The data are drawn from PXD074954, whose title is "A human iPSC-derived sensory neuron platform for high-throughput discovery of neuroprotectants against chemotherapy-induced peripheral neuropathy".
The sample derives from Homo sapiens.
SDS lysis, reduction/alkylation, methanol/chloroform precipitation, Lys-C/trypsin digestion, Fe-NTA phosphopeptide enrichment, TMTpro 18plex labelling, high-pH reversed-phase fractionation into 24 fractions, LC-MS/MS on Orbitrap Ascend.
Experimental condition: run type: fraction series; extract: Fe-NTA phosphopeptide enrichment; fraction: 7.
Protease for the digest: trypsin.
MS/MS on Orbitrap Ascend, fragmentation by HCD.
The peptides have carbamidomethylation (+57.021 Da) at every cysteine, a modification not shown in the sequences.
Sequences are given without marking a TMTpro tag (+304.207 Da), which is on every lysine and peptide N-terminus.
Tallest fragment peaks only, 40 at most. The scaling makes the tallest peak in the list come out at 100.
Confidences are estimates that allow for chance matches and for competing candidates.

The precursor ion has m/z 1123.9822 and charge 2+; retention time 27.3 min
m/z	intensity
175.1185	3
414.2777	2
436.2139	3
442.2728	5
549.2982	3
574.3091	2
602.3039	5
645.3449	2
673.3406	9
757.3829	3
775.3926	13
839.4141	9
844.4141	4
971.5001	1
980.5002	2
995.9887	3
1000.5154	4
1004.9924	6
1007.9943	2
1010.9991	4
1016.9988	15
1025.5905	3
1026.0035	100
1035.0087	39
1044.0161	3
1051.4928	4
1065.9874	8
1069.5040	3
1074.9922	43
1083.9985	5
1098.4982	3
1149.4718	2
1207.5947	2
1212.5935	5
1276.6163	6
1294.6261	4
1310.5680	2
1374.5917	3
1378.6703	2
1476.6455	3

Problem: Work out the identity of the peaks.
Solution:
y1: 175.1185
a1: 414.2777
y4: 436.2139
b1: 442.2728
y5: 549.2982
a2: 574.3091
b2: 602.3039
a3: 645.3449
b3: 673.3406
y7-H2O: 757.3829
y7: 775.3926
b5-H3PO4: 839.4141
y8-H3PO4: 844.4141
y9-H3PO4: 1000.5154
b7-H3PO4: 1051.4928
precursor-H3PO4^2: 1074.9922
y9: 1098.4982
b7: 1149.4718
b8-H3PO4: 1207.5947
y11-H3PO4: 1212.5935
y11: 1310.5680
b9-H3PO4: 1374.5917
y13-H3PO4: 1476.6455

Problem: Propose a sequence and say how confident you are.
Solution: HCAPS[Phospho]PDRS[Phospho]PELSSSR (0.99)

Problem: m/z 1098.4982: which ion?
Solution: The peak at m/z 1098.4982 comes from y9, that is, the last 9 residues (RSPELSSSR), charge 1+.

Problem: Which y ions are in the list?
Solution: y1, y4, y5, y7, y9 and y11.

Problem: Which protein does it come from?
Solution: RNA-binding protein 15 (RBM15, Q96T37), residues 666 to 681.

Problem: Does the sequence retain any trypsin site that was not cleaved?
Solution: 1 found, after R8.